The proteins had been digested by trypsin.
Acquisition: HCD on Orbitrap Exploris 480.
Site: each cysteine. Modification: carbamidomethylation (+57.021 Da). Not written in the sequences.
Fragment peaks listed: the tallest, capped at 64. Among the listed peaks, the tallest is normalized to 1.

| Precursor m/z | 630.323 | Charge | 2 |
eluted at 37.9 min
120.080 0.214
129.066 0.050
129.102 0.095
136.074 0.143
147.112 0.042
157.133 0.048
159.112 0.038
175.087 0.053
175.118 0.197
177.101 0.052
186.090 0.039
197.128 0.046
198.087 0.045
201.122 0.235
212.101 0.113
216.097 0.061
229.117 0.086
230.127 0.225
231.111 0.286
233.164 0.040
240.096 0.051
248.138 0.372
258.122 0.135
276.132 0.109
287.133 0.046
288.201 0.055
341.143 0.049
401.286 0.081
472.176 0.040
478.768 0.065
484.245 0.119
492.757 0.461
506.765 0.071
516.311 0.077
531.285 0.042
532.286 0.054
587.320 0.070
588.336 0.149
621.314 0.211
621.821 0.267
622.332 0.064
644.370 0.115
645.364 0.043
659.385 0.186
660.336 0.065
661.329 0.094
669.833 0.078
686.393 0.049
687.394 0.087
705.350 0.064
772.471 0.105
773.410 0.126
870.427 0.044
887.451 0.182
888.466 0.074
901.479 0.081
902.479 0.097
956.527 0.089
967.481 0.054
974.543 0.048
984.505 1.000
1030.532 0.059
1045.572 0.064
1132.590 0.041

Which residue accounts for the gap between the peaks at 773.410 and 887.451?
Here the gap is 114.041, a match for asparagine (N) with its residue mass of 114.043.

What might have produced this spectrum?
  QFPNEQDLIR (confident, 99%)

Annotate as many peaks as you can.
120.080 → immonium F
175.118 → y1
201.122 → int(DL-28)
212.101 → int(PN)
229.117 → int(DL)
248.138 → a2
258.122 → b2-18
276.132 → b2
288.201 → y2
341.143 → int(PNE)
401.286 → y3
484.245 → y8-17^2+
492.757 → y8^2+
516.311 → y4
621.314 → precursor-18^2+
621.821 → precursor-18^2+ isotope
644.370 → y5
773.410 → y6
870.427 → y7-17
887.451 → y7
967.481 → y8-17
984.505 → y8

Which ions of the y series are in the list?
y1, y2, y3, y4, y5, y6, y7 and y8.

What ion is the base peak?
The peak at m/z 984.505 is y8: the last 8 residues (PNEQDLIR), charge 1+.

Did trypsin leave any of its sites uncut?
Missed cleavages: none.

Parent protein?
Ankyrin repeat and KH domain-containing protein mask-1 (mask-1, Q21920), residues 1563 to 1572.